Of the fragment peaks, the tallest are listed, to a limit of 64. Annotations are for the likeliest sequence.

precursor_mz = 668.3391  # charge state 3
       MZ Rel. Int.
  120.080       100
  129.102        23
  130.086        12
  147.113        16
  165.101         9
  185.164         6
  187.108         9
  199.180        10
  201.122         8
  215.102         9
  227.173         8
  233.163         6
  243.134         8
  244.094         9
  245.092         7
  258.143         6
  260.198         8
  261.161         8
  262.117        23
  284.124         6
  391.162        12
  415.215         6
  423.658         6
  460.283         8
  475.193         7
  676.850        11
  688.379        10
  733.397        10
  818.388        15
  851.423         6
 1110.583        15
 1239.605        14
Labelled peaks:
| m/z | ion |
|---|---|
| 147.113 | y1 +K |
| 260.198 | y2 +L |
| 460.283 | y4 +EA |
| 688.379 | y6 +ID |
| 1110.583 | y10 |
| 1239.605 | y11 +E |
| 676.850 | y12²⁺ +I |
| 733.397 | y13²⁺ +L |
| 262.117 | b2 +FN |
| 391.162 | b3 +E |
| 129.102 | y1-H2O |
| 130.086 | y1-NH3 |
| 245.092 | b2-NH3 |
| 199.180 | internal LI-CO |
| 227.173 | internal LI |
| 233.163 | internal FL-CO |
| 243.134 | internal IE |
| 244.094 | internal NE |
| 261.161 | internal FL |
| 120.080 | imm(F) |
Call: FNEFLIEGDHLIDEALK
P(correct): 99%
Modified residues: none
Formula: C92H139N21O29
Theoretical neutral mass: 2002.0048 Da
Precursor error: -4.6 ppm
Cleavages seen: 10 of 16
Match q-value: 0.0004

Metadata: Digestion protease: trypsin. Instrument: Orbitrap Exploris 480 (fragmentation by HCD).